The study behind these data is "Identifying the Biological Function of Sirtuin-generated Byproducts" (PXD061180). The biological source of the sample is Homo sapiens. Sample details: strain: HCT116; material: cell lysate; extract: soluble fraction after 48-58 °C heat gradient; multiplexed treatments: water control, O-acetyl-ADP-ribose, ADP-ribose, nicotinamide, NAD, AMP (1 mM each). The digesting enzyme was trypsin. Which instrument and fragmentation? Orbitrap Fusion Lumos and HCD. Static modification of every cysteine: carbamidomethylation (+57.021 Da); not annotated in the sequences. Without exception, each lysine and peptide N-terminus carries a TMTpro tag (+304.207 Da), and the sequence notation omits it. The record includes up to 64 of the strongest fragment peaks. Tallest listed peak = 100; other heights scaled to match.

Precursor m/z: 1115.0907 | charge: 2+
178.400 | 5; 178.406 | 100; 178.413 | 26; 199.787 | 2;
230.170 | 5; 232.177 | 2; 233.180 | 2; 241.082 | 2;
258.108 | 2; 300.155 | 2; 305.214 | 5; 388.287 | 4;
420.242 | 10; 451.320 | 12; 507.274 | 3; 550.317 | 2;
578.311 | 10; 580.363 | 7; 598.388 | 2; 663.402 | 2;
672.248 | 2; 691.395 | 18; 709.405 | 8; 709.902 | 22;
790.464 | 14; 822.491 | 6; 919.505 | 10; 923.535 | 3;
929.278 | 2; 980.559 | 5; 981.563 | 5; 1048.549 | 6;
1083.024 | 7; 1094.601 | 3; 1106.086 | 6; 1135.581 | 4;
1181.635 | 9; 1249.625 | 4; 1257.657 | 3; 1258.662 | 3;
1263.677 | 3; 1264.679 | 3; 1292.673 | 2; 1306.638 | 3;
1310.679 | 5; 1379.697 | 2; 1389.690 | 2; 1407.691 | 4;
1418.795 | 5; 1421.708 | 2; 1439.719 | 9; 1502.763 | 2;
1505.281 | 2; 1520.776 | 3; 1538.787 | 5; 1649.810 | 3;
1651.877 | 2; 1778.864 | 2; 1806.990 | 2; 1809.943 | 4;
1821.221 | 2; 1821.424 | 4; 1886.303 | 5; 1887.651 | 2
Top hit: DSALVEESNGTLEEK - 99%
Modifications: only the fixed ones | Elemental formula: C82[13C]14H159N19[15N]4O36 | Precursor mass error: -0.0 ppm | Explained intensity: 48% | Cleavages seen: 14 of 14 | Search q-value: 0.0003 | Taxon: Homo sapiens | Residues whose order the peaks leave open: none
Interpreted peaks:
178.400 | 5 ?; 178.406 | 100 ?; 178.413 | 26 ?; 199.787 | 2 ?;
230.170 | 5 ?; 232.177 | 2 ?; 233.180 | 2 ?; 241.082 | 2 ?;
258.108 | 2 ?; 300.155 | 2 ?; 305.214 | 5 tag ion; 388.287 | 4 ?;
420.242 | 10 b1; 451.320 | 12 y1; 507.274 | 3 b2; 550.317 | 2 a3;
578.311 | 10 b3; 580.363 | 7 y2; 598.388 | 2 ?; 663.402 | 2 a4;
672.248 | 2 ?; 691.395 | 18 b4; 709.405 | 8 y3; 709.902 | 22 ?;
790.464 | 14 b5; 822.491 | 6 y4; 919.505 | 10 b6; 923.535 | 3 y5;
929.278 | 2 ?; 980.559 | 5 y6; 981.563 | 5 y6 isotope; 1048.549 | 6 b7;
1083.024 | 7 ?; 1094.601 | 3 y7; 1106.086 | 6 precursor-18^2+; 1135.581 | 4 b8;
1181.635 | 9 y8; 1249.625 | 4 b9; 1257.657 | 3 ?; 1258.662 | 3 ?;
1263.677 | 3 ?; 1264.679 | 3 ?; 1292.673 | 2 y9-18; 1306.638 | 3 b10;
1310.679 | 5 y9; 1379.697 | 2 a11; 1389.690 | 2 b11-18; 1407.691 | 4 b11;
1418.795 | 5 ?; 1421.708 | 2 y10-18; 1439.719 | 9 y10; 1502.763 | 2 b12-18;
1505.281 | 2 ?; 1520.776 | 3 b12; 1538.787 | 5 y11; 1649.810 | 3 b13;
1651.877 | 2 y12; 1778.864 | 2 b14; 1806.990 | 2 ?; 1809.943 | 4 y14;
1821.221 | 2 ?; 1821.424 | 4 ?; 1886.303 | 5 ?; 1887.651 | 2 ?